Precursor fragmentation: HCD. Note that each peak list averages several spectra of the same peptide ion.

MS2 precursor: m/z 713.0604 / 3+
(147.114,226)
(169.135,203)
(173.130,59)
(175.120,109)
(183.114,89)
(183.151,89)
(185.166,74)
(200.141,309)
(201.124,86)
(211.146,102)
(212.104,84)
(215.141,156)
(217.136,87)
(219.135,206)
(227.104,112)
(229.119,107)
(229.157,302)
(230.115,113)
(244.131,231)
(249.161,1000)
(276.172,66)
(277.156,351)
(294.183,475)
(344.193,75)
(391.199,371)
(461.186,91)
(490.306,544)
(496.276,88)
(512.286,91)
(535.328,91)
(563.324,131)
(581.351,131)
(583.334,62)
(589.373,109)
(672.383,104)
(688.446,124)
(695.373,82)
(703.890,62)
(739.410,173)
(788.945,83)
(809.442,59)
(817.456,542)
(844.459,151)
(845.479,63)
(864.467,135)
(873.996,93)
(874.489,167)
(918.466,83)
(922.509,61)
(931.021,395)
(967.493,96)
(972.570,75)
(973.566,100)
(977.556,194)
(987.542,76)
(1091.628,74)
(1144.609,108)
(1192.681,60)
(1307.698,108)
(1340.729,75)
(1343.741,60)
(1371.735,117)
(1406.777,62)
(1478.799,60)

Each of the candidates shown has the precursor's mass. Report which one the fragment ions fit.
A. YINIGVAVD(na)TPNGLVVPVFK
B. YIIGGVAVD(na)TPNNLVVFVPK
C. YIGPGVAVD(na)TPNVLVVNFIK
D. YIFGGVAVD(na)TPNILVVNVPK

Answer: A
Matched b and y ions per candidate: 17 for A, 9 for B, 4 for C and 4 for D.

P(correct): 99%
Annotated peaks: y1 at 147.114; y2 at 294.183; y4 at 490.306; y5 at 589.373; y6 at 688.446; y10^2 at 535.328; y12 at 1307.698; y13 at 1406.777; y13^2 at 703.890; y14^2 at 739.410; y15^2 at 788.945; y16^2 at 817.456; y17^2 at 873.996; y18^2 at 931.021; b2 at 277.156; b3 at 391.199; b9 at 967.493; y2-H2O at 276.172; y13-NH3^2 at 695.373; y18-NH3^2 at 922.509; a2 at 249.161; PN internal at 212.104; PVF internal at 344.193; y17^2 isotope at 874.489